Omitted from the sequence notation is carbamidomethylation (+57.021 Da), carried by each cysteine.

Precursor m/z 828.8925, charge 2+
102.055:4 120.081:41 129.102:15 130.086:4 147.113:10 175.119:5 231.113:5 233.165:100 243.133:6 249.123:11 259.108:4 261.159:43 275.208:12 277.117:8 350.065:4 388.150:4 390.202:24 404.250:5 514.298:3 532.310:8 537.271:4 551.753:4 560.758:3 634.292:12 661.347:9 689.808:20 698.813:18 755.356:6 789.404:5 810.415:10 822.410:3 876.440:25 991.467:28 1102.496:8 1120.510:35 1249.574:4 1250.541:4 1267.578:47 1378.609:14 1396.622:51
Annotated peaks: 147.113 y1 +K; 275.208 y2 +K; 404.250 y3 +E; 532.310 y4 +Q; 661.347 y5 +E; 789.404 y6 +Q; 876.440 y7 +S; 991.467 y8 +D; 1120.510 y9 +E; 560.758 y9++; 1267.578 y10 +F; 634.292 y10++; 1396.622 y11 +E; 698.813 y11++; 755.356 y12++ +I; 261.159 b2 +FI; 390.202 b3 +E; 537.271 b4 +F; 129.102 y1-H2O; 130.086 y1-NH3; 514.298 y4-H2O; 1102.496 y9-H2O; 551.753 y9-H2O++; 1249.574 y10-H2O; 1250.541 y10-NH3; 1378.609 y11-H2O; 689.808 y11-H2O++; 233.165 a2; 243.133 int IE; 249.123 int EF-CO; 259.108 int EF-H2O; 277.117 int EF; 102.055 E immonium; 120.081 F immonium
Candidate: FIEFEDSQEQEKK
Confidence: firm, 99%
Lower-ranked matches: n/a
Modified residues: none
Monoisotopic mass: 1655.7679 Da
Precursor mass error: +1.5 ppm
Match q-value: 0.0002

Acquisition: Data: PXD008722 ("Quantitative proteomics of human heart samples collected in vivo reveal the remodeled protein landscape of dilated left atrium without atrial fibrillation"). Sample species: Homo sapiens. Sample details: material: right atrium biopsy; clinical group: mitral valve regurgitation; fraction: 7. The peptides come from proteins digested with trypsin. The instrument was Q Exactive, and the fragmentation method was HCD.